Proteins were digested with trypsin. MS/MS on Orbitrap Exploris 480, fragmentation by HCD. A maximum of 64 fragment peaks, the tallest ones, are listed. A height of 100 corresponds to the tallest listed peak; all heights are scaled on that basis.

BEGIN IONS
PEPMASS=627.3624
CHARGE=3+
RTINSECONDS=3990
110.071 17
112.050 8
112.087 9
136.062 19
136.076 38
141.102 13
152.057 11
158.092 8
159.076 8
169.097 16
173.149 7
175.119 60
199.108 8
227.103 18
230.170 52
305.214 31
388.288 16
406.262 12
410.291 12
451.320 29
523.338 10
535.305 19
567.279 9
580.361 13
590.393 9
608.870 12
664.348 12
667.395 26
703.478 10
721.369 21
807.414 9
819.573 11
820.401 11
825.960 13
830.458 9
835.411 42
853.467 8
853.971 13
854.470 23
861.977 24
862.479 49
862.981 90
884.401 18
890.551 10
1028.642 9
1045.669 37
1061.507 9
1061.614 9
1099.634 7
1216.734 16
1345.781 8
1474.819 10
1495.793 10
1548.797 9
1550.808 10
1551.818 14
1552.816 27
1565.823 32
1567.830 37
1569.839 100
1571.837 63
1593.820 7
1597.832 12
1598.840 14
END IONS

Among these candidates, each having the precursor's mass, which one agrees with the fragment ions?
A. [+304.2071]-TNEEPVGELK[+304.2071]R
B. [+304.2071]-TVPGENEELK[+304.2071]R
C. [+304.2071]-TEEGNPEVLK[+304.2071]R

Choice C ([+304.2071]-TEEGNPEVLK[+304.2071]R).

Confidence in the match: secure
Labelled peaks:
175.119	y1
835.411	b5
1045.669	y6
305.214	tag ion
721.369	b4
535.305	b2
1216.734	y8
580.361	y7++
608.870	y8++
410.291	y4++
406.262	b1
664.348	b3
819.573	y4
523.338	y6++
1474.819	y10
703.478	y3-NH3
112.087	immonium R-NH3
1061.507	b7
807.414	a5
1028.642	y6-NH3
590.393	y2-NH3
1345.781	y9
158.092	y1-NH3